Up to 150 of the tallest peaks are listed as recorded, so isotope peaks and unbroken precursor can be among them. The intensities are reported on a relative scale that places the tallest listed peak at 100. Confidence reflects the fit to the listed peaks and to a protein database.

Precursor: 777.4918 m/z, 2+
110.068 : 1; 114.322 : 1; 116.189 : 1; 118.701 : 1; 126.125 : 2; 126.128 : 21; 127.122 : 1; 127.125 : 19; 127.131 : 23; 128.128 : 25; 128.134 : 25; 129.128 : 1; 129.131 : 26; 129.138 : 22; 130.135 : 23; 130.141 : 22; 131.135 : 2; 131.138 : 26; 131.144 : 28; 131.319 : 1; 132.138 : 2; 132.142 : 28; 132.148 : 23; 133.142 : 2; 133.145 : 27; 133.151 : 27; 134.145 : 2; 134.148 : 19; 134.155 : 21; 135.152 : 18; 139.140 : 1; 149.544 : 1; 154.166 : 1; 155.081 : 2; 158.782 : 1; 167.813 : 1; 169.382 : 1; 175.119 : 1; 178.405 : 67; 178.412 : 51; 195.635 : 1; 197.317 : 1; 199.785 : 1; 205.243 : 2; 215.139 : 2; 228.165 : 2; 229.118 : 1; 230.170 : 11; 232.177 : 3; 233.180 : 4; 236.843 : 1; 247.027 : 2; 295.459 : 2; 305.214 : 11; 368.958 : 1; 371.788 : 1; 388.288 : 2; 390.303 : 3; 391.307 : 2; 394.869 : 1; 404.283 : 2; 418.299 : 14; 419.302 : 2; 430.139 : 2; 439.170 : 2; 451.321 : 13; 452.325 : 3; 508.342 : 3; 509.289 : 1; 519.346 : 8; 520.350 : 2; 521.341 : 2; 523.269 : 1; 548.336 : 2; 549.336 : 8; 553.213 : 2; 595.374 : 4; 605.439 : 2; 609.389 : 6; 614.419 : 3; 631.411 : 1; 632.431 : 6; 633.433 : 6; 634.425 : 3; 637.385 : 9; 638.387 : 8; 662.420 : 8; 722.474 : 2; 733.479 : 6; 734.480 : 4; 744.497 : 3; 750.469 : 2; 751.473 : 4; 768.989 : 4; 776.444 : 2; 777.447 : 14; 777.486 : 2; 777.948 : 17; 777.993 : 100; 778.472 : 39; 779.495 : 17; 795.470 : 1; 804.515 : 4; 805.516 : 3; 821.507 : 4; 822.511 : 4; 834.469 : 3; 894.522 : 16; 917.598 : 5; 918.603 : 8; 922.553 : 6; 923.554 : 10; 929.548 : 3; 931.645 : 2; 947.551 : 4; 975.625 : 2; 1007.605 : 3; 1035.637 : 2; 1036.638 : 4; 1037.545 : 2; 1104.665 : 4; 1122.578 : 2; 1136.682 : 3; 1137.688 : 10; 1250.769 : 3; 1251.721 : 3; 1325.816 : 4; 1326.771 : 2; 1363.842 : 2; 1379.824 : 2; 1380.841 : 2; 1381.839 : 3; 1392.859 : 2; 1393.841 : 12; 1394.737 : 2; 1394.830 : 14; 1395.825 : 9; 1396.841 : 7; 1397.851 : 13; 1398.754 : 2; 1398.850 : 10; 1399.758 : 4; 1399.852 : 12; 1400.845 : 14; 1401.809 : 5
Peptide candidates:
  [TMTpro]-LTITALGEK[TMTpro] (0.99)
Formula: C58[13C]14H126N12[15N]4O20; Monoisotopic mass: 1552.9685 Da; Error: +0.3 ppm; Backbone bonds with an ion: 7 of 8; Protein's organism: Homo sapiens; Neutral mass: 1552.969 Da
Assignments: 126.125 [reporter] | 126.128 [reporter] | 127.122 [reporter] | 127.125 [reporter] | 127.131 [reporter] | 128.128 [reporter] | 128.134 [reporter] | 129.128 [reporter] | 129.131 [reporter] | 129.138 [reporter] | 130.135 [reporter] | 130.141 [reporter] | 131.135 [reporter] | 131.138 [reporter] | 131.144 [reporter] | 132.138 [reporter] | 132.142 [reporter] | 132.148 [reporter] | 133.142 [reporter] | 133.145 [reporter] | 133.151 [reporter] | 134.145 [reporter] | 134.148 [reporter] | 134.155 [reporter] | 135.152 [reporter] | 305.214 [cleaved tag] | 390.303 [a1] | 418.299 [b1] | 419.302 [b1 13C] | 451.321 [y1] | 452.325 [y1 13C] | 519.346 [b2] | 520.350 [b2 13C] | 614.419 [b3-H2O] | 632.431 [b3] | 637.385 [y3] | 638.387 [y3 13C] | 733.479 [b4] | 734.480 [b4 13C] | 750.469 [y4] | 804.515 [b5] | 805.516 [b5 13C] | 821.507 [y5] | 917.598 [b6] | 922.553 [y6] | 1035.637 [y7] | 1136.682 [y8]

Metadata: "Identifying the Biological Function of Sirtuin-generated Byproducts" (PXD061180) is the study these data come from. Source species: Homo sapiens. The sample: strain: HCT116; material: cell lysate; extract: soluble fraction after 48-58 °C heat gradient; multiplexed treatments: water control, O-acetyl-ADP-ribose, ADP-ribose, nicotinamide, NAD, AMP (1 mM each). Enzymatic digestion was performed using trypsin. Acquisition: HCD on Orbitrap Fusion Lumos.